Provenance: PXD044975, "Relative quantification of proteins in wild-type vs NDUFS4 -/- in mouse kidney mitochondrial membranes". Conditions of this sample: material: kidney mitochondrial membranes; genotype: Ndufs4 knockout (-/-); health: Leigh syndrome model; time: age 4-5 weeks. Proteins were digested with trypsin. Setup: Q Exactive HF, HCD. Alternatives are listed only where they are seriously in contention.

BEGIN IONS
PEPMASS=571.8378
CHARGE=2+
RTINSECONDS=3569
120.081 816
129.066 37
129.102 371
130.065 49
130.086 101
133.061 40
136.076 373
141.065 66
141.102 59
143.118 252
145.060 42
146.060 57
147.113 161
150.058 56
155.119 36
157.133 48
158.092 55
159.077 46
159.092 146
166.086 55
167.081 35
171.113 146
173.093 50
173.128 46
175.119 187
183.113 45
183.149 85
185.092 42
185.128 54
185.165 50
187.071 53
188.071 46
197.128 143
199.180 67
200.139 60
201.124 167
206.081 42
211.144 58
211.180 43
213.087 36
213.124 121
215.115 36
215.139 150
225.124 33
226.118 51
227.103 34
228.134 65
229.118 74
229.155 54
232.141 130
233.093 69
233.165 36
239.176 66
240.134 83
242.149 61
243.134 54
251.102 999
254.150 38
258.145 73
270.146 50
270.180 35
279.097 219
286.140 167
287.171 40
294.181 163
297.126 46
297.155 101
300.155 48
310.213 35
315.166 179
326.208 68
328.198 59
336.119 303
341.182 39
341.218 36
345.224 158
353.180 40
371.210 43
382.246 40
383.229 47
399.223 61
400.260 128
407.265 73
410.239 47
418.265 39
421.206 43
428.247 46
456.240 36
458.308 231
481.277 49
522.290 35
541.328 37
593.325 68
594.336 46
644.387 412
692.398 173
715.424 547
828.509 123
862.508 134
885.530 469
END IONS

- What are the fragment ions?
  b2: 145.060
y1-NH3: 158.092
immonium W: 159.092
y1: 175.119
y2-NH3: 215.115
internal GLG: 228.134
y2: 232.141
b3-H2O: 240.134
internal GLA: 242.149
b3: 258.145
a4: 287.171
b4-H2O: 297.155
b4: 315.166
y3-NH3: 328.198
internal GLGL: 341.218
y3: 345.224
internal LAW: 371.210
b5-H2O: 410.239
b5: 428.247
y4: 458.308
b6-H2O: 481.277
y5: 644.387
y6: 715.424
y7: 828.509
y8: 885.530

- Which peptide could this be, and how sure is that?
  SGLGLAWIIGR, 0.99

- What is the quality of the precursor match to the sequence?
  Calculated m/z: 571.8377; error: +0.2 ppm.

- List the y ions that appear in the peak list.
  y1, y2, y3, y4, y5, y6, y7 and y8.

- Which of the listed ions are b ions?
  b2, b3, b4 and b5.

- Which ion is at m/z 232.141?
  The m/z 232.141 peak is y2, meaning the last 2 residues (GR), charge 1+.